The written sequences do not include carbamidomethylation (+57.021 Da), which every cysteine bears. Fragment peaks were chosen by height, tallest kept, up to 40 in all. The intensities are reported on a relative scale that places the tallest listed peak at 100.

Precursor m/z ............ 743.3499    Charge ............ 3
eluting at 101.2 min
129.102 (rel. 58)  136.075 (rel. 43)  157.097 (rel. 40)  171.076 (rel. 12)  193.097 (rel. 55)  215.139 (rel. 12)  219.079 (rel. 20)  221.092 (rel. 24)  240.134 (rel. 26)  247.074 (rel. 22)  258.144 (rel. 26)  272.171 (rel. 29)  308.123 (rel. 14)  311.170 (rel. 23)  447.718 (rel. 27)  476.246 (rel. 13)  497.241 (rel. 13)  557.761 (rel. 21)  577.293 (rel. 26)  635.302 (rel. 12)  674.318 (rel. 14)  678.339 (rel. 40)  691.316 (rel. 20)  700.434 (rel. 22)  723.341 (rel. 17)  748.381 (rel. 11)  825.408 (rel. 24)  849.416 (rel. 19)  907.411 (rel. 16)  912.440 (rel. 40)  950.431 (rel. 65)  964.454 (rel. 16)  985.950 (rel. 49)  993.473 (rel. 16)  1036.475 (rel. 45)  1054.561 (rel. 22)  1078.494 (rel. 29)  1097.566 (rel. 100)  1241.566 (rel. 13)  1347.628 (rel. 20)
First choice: [Carbamyl]-LTASEQAHPQEPAESAHEPR
Conf.: 0.90
Chemical formula: C92H142N30O35
Calculated monoisotopic mass: 2227.0254 Da
Precursor mass error: +1.1 ppm
Matched intensity: 40%
Backbone bonds with an ion: 6 of 19
From protein: A-kinase anchor protein 12 (AKAP12, Q02952)
Location: 350-369
Taxon: Homo sapiens
Order taken from the database: S4-H8, P9-E11, P12-E18, P19-R20
Assigned peaks: y17++ (950.431); a1+ (129.102); y18++ (985.950); y19++ (1036.475); b1+ (157.097); y2+ (272.171); b2-H2O+ (240.134); b2+ (258.144); b3-H2O+ (311.170); y12+ (1347.628); y19+++ (691.316); y9+ (993.473); y12++ (674.318); y9++ (497.241)

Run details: Material from Homo sapiens was analysed. Conditions of this sample: material: primary fallopian tube epithelial cells. Proteins were subjected to digestion with trypsin. Fragmented by HCD.